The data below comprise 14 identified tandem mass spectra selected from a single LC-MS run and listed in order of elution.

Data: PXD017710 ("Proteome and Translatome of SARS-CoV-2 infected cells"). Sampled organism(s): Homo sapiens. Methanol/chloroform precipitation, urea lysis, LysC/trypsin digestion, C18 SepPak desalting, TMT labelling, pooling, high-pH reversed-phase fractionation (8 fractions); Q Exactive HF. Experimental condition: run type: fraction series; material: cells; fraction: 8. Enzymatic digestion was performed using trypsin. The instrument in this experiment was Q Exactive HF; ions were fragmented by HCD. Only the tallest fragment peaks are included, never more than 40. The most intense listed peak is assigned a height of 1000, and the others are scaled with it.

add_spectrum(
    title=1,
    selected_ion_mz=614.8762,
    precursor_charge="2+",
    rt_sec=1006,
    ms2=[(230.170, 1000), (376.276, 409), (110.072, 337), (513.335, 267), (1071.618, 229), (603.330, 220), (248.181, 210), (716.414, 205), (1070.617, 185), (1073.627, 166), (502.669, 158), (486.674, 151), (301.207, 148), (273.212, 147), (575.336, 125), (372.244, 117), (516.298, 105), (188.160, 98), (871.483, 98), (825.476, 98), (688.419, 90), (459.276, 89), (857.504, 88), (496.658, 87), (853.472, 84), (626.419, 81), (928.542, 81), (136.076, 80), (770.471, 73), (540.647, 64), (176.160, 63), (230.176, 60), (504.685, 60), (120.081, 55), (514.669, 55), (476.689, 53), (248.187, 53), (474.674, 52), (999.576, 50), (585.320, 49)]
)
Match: (+229.16)-AASGSLHK(+229.16), probability 99%
Peak labels: 376.276 (y1) | 513.335 (y2) | 626.419 (y3) | 770.471 (y5) | 857.504 (y6) | 928.542 (y7) | 301.207 (b1) | 372.244 (b2) | 459.276 (b3) | 516.298 (b4) | 603.330 (b5) | 716.414 (b6) | 853.472 (b7) | 585.320 (b5-H2O) | 273.212 (a1) | 575.336 (a5) | 688.419 (a6) | 825.476 (a7) | 110.072 (H immonium) | 230.170 (tag ion)

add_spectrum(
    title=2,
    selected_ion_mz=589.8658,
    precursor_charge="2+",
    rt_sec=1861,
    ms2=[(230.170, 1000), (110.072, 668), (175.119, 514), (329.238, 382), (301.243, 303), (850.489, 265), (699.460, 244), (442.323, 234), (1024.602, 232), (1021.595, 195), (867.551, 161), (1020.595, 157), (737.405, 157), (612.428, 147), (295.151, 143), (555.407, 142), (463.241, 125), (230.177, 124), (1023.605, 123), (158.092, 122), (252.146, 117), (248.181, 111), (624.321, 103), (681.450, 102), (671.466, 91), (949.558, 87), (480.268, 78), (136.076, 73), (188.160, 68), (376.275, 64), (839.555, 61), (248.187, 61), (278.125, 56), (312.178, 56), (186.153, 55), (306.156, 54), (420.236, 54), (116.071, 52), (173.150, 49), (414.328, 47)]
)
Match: (+229.16)-VILGSPAHR, probability 99%
Peak labels: 175.119 (y1) | 312.178 (y2) | 480.268 (y4) | 624.321 (y6) | 737.405 (y7) | 850.489 (y8) | 329.238 (b1) | 442.323 (b2) | 555.407 (b3) | 612.428 (b4) | 699.460 (b5) | 867.551 (b7) | 158.092 (y1-NH3) | 295.151 (y2-NH3) | 463.241 (y4-NH3) | 681.450 (b5-H2O) | 301.243 (a1) | 414.328 (a2) | 671.466 (a5) | 839.555 (a7) | 306.156 (internal PAH) | 110.072 (H immonium) | 230.170 (tag ion)

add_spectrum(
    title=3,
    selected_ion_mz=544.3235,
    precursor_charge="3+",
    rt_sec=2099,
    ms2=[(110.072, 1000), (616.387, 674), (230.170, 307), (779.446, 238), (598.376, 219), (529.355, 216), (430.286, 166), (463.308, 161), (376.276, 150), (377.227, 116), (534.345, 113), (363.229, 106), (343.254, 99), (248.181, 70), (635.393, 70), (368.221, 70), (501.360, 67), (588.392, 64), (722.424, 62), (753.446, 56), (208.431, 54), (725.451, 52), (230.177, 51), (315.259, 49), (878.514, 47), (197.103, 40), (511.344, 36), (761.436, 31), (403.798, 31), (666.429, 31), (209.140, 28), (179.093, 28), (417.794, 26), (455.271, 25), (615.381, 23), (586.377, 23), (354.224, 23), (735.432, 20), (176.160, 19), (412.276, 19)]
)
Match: (+229.16)-ISVSHVGSTASK(+229.16), probability 99%
Peak labels: 376.276 (y1) | 463.308 (y2) | 534.345 (y3) | 635.393 (y4) | 722.424 (y5) | 779.446 (y6) | 878.514 (y7) | 343.254 (b1) | 430.286 (b2) | 529.355 (b3) | 616.387 (b4) | 753.446 (b5) | 377.227 (b5²⁺) | 455.271 (b7²⁺) | 761.436 (y6-H2O) | 412.276 (b2-H2O) | 511.344 (b3-H2O) | 598.376 (b4-H2O) | 735.432 (b5-H2O) | 368.221 (b5-H2O²⁺) | 315.259 (a1) | 501.360 (a3) | 588.392 (a4) | 725.451 (a5) | 110.072 (H immonium) | 230.170 (tag ion)

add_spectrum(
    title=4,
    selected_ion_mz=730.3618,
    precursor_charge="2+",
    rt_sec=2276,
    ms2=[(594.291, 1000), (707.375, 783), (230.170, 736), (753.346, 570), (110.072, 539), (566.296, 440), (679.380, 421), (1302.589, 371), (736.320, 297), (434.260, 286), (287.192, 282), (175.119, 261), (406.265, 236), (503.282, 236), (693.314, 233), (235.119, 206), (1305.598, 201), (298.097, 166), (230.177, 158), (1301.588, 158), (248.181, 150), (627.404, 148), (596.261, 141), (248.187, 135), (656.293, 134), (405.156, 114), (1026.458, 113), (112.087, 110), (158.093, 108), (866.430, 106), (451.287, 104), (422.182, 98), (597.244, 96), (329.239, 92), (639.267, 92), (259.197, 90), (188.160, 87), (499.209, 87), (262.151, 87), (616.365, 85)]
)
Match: (+229.16)-GFC(+57.02)LPPHC(+57.02)SR, probability 99%
Peak labels: 175.119 (y1) | 262.151 (y2) | 422.182 (y3) | 656.293 (y5) | 753.346 (y6) | 866.430 (y7) | 1026.458 (y8) | 287.192 (b1) | 434.260 (b2) | 594.291 (b3) | 707.375 (b4) | 158.093 (y1-NH3) | 405.156 (y3-NH3) | 639.267 (y5-NH3) | 736.320 (y6-NH3) | 259.197 (a1) | 406.265 (a2) | 566.296 (a3) | 679.380 (a4) | 235.119 (internal PH) | 298.097 (internal HC(+57.02)) | 110.072 (H immonium) | 112.087 (R-NH3 immonium) | 230.170 (tag ion)

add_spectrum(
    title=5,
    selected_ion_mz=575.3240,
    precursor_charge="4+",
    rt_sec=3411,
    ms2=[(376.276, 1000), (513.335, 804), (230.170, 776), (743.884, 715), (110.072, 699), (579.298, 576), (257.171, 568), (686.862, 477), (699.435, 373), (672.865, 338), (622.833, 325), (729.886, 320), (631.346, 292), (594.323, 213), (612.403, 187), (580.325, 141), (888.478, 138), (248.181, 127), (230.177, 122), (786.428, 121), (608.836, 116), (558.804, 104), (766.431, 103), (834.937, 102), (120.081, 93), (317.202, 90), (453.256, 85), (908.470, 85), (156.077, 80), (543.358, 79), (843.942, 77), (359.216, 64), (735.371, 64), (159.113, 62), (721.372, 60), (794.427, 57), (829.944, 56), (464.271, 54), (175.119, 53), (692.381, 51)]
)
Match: (+229.16)-SFDLGRPGGAGQNISVHK(+229.16), probability 99%
Peak labels: 376.276 (y1) | 513.335 (y2) | 257.171 (y2²⁺) | 612.403 (y3) | 699.435 (y4) | 317.202 (b1) | 464.271 (b2) | 579.298 (b3) | 692.381 (b4) | 453.256 (b6²⁺) | 558.804 (b9²⁺) | 594.323 (b10²⁺) | 622.833 (b11²⁺) | 686.862 (b12²⁺) | 743.884 (b13²⁺) | 843.942 (b15²⁺) | 766.431 (y13-H2O²⁺) | 888.478 (b6-NH3) | 735.371 (b13-NH3²⁺) | 834.937 (b15-H2O²⁺) | 110.072 (H immonium) | 120.081 (F immonium) | 230.170 (tag ion)

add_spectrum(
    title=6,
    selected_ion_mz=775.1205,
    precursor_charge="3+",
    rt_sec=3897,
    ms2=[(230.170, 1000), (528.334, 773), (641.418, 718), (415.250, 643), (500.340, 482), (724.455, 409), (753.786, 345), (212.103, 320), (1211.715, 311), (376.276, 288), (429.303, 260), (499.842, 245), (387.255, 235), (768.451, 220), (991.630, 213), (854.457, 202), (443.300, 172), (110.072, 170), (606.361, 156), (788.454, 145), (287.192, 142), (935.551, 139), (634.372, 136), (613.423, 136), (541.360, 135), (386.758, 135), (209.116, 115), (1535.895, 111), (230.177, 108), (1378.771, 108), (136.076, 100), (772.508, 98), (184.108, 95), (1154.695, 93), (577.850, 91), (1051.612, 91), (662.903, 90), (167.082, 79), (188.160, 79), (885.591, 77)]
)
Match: (+229.16)-GQILM(+15.99)PNIGYGSNK(+229.16)K(+229.16), probability 99%
Peak labels: 376.276 (y1) | 991.630 (y5) | 1154.695 (y6) | 577.850 (y6²⁺) | 1211.715 (y7) | 606.361 (y7²⁺) | 662.903 (y8²⁺) | 1535.895 (y10) | 768.451 (y10²⁺) | 287.192 (b1) | 415.250 (b2) | 528.334 (b3) | 641.418 (b4) | 788.454 (b5) | 724.455 (b5-CH4SO) | 935.551 (b7-CH4SO) | 387.255 (a2) | 500.340 (a3) | 613.423 (a4) | 753.786 (p-CH4SO³⁺) | 184.108 (internal PN-CO) | 212.103 (internal PN) | 136.076 (Y immonium) | 230.170 (tag ion)

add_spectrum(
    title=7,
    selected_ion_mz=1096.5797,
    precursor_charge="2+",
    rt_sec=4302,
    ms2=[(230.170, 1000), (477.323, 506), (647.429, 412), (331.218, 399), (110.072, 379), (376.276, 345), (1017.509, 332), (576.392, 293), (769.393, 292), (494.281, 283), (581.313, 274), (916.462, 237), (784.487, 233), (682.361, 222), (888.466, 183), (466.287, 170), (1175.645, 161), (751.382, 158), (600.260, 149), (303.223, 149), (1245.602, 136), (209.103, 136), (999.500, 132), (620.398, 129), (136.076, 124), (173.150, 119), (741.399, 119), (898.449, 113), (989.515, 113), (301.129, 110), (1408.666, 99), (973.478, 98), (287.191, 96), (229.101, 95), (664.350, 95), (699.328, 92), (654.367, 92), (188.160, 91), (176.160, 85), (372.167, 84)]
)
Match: (+229.16)-TYSTSFTPMYHAVTK(+229.16), probability 99%
Peak labels: 376.276 (y1) | 477.323 (y2) | 576.392 (y3) | 647.429 (y4) | 784.487 (y5) | 1175.645 (y8) | 331.218 (b1) | 494.281 (b2) | 581.313 (b3) | 682.361 (b4) | 769.393 (b5) | 916.462 (b6) | 1017.509 (b7) | 1245.602 (b9) | 1408.666 (b10) | 664.350 (b4-H2O) | 751.382 (b5-H2O) | 898.449 (b6-H2O) | 999.500 (b7-H2O) | 303.223 (a1) | 466.287 (a2) | 654.367 (a4) | 741.399 (a5) | 888.466 (a6) | 989.515 (a7) | 209.103 (internal HA) | 229.101 (internal PM) | 301.129 (internal YH) | 372.167 (internal YHA) | 600.260 (internal PMYHA) | 699.328 (internal PMYHAV) | 110.072 (H immonium) | 136.076 (Y immonium) | 230.170 (tag ion)

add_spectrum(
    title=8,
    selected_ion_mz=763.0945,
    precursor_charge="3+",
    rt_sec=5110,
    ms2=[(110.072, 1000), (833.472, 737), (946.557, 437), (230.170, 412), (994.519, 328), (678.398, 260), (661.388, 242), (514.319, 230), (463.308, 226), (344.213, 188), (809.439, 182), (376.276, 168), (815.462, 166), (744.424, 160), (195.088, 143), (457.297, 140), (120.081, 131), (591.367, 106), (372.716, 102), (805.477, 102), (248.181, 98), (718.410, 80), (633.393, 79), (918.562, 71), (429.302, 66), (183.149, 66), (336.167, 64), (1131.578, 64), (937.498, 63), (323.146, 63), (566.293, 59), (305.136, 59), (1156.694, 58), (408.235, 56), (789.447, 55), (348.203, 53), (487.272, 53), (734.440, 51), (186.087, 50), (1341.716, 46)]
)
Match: (+229.16)-NLGFTAIPLHGQMSQSK(+229.16), probability 99%
Peak labels: 376.276 (y1) | 463.308 (y2) | 591.367 (y3) | 678.398 (y4) | 809.439 (y5) | 937.498 (y6) | 994.519 (y7) | 1131.578 (y8) | 566.293 (y8²⁺) | 1341.716 (y10) | 344.213 (b1) | 457.297 (b2) | 514.319 (b3) | 661.388 (b4) | 833.472 (b6) | 946.557 (b7) | 1156.694 (b9) | 744.424 (b5-H2O) | 815.462 (b6-H2O) | 429.302 (a2) | 633.393 (a4) | 805.477 (a6) | 918.562 (a7) | 186.087 (internal GQ) | 195.088 (internal HG) | 323.146 (internal HGQ) | 348.203 (internal PLH) | 110.072 (H immonium) | 120.081 (F immonium) | 230.170 (tag ion)

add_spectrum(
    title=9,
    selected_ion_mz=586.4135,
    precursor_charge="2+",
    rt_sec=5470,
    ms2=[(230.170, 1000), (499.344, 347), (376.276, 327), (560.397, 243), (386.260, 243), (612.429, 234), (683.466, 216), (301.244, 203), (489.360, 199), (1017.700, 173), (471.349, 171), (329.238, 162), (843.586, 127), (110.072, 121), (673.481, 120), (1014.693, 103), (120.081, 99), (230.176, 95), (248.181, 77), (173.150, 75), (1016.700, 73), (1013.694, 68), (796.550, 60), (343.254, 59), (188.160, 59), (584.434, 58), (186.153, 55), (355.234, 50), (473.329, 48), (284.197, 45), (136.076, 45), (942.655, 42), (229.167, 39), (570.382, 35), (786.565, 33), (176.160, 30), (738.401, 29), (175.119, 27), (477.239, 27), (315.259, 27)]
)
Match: (+229.16)-VGLIALK(+229.16), probability 99%
Peak labels: 376.276 (y1) | 489.360 (y2) | 560.397 (y3) | 673.481 (y4) | 786.565 (y5) | 843.586 (y6) | 329.238 (b1) | 386.260 (b2) | 499.344 (b3) | 612.429 (b4) | 683.466 (b5) | 796.550 (b6) | 301.244 (a1) | 471.349 (a3) | 584.434 (a4) | 284.197 (internal GLI) | 355.234 (internal GLIA) | 230.170 (tag ion)

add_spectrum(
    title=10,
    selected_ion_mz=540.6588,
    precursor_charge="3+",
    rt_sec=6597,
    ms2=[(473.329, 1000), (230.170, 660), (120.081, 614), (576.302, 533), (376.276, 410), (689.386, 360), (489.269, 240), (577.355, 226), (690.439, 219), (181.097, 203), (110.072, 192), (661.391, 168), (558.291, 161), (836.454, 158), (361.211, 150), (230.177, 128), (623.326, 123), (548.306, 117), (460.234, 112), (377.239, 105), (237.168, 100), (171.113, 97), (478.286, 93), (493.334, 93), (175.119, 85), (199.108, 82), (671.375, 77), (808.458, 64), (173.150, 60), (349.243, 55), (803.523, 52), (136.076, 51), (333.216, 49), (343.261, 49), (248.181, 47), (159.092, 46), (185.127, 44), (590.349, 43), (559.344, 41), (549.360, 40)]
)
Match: (+229.16)-MQSIFPTIPK(+229.16), probability 99%
Peak labels: 376.276 (y1) | 473.329 (y2) | 237.168 (y2²⁺) | 361.211 (b1) | 489.269 (b2) | 576.302 (b3) | 689.386 (b4) | 836.454 (b5) | 558.291 (b3-H2O) | 671.375 (b4-H2O) | 333.216 (a1) | 548.306 (a3) | 661.391 (a4) | 808.458 (a5) | 171.113 (internal PT-CO) | 181.097 (internal PT-H2O) | 199.108 (internal PT) | 120.081 (F immonium) | 230.170 (tag ion)

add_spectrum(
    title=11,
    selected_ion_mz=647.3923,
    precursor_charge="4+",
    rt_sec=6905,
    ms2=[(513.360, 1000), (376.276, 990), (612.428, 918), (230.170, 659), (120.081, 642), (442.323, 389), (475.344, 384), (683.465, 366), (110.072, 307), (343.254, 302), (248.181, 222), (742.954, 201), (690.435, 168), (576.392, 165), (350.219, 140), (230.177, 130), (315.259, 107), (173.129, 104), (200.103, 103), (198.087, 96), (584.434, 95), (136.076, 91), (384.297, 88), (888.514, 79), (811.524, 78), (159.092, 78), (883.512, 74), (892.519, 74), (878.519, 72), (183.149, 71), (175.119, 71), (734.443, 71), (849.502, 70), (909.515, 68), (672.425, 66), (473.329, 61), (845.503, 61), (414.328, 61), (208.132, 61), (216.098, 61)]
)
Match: (+229.16)-LVAVAQSGFPLRVESINTVK(+229.16), probability 99%
Peak labels: 376.276 (y1) | 475.344 (y2) | 576.392 (y3) | 690.435 (y4) | 742.954 (y11²⁺) | 888.514 (y14²⁺) | 343.254 (b1) | 442.323 (b2) | 513.360 (b3) | 612.428 (b4) | 683.465 (b5) | 811.524 (b6) | 892.519 (b15²⁺) | 672.425 (y4-H2O) | 734.443 (y11-NH3²⁺) | 883.512 (b15-H2O²⁺) | 315.259 (a1) | 414.328 (a2) | 584.434 (a4) | 198.087 (internal QS-H2O) | 200.103 (internal AQ) | 216.098 (internal QS) | 120.081 (F immonium) | 230.170 (tag ion)

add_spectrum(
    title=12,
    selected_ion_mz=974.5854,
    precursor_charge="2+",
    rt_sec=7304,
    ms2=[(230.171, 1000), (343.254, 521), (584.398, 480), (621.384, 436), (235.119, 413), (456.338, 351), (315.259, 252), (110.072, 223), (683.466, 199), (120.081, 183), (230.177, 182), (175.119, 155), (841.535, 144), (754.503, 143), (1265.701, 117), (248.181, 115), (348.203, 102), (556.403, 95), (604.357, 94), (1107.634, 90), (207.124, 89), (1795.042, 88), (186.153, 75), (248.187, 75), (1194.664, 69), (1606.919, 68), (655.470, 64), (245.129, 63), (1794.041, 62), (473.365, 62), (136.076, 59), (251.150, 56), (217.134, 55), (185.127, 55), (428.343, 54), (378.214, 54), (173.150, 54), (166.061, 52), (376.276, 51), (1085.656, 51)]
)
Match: (+229.16)-LLQVASPFLEPHLVR, probability 99%
Peak labels: 175.119 (y1) | 621.384 (y5) | 1107.634 (y9) | 1194.664 (y10) | 1265.701 (y11) | 343.254 (b1) | 456.338 (b2) | 584.398 (b3) | 683.466 (b4) | 754.503 (b5) | 841.535 (b6) | 1085.656 (b8) | 604.357 (y5-NH3) | 315.259 (a1) | 428.343 (a2) | 556.403 (a3) | 655.470 (a4) | 207.124 (internal PH-CO) | 217.134 (internal PF-CO) | 235.119 (internal PH) | 245.129 (internal PF) | 251.150 (internal HL) | 348.203 (internal PHL) | 110.072 (H immonium) | 120.081 (F immonium) | 230.171 (tag ion)

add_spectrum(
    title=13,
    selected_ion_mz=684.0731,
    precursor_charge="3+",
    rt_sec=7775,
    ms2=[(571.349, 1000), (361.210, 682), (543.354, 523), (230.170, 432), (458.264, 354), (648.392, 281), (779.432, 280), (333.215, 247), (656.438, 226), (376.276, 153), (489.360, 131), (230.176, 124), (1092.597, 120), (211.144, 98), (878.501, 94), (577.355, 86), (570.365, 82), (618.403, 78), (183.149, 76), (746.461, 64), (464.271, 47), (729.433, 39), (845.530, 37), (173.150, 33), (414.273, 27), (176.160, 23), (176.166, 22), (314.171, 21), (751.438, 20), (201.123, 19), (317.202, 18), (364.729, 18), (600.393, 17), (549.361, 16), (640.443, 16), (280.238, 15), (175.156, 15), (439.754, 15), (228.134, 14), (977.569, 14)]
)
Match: (+229.16)-SFLAMVVDIVQELK(+229.16), probability 99%
Peak labels: 376.276 (y1) | 489.360 (y2) | 618.403 (y3) | 746.461 (y4) | 845.530 (y5) | 317.202 (b1) | 464.271 (b2) | 577.355 (b3) | 648.392 (b4) | 779.432 (b5) | 878.501 (b6) | 977.569 (b7) | 1092.597 (b8) | 600.393 (y3-H2O) | 729.433 (y4-NH3) | 364.729 (y4-H2O²⁺) | 549.361 (a3) | 751.438 (a5) | 314.171 (internal VVD) | 230.170 (tag ion)

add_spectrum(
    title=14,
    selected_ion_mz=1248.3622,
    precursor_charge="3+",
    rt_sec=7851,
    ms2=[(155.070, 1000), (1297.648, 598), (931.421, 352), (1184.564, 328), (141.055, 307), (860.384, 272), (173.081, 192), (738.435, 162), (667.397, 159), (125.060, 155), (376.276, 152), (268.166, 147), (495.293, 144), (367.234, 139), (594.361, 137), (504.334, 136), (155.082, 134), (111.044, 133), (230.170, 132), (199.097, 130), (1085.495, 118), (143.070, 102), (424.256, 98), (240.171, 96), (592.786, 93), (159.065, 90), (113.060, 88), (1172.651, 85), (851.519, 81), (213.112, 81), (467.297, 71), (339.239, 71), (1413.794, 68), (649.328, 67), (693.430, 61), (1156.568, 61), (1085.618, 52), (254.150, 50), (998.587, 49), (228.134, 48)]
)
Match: (+229.16)-EGEEADAPGVIPGIVGAVVVAVAGAISSFIAYQK(+229.16), probability 90%
Peak labels: 376.276 (y1) | 504.334 (y2) | 667.397 (y3) | 738.435 (y4) | 851.519 (y5) | 998.587 (y6) | 1085.618 (y7) | 1172.651 (y8) | 1413.794 (y11) | 860.384 (b6) | 931.421 (b7) | 1085.495 (b9) | 1184.564 (b10) | 1297.648 (b11) | 1156.568 (a10) | 155.082 (internal PG) | 228.134 (internal VGA) | 254.150 (internal PGV) | 268.166 (internal IPG) | 367.234 (internal PGVI) | 424.256 (internal PGIVG) | 495.293 (internal PGIVGA) | 230.170 (tag ion)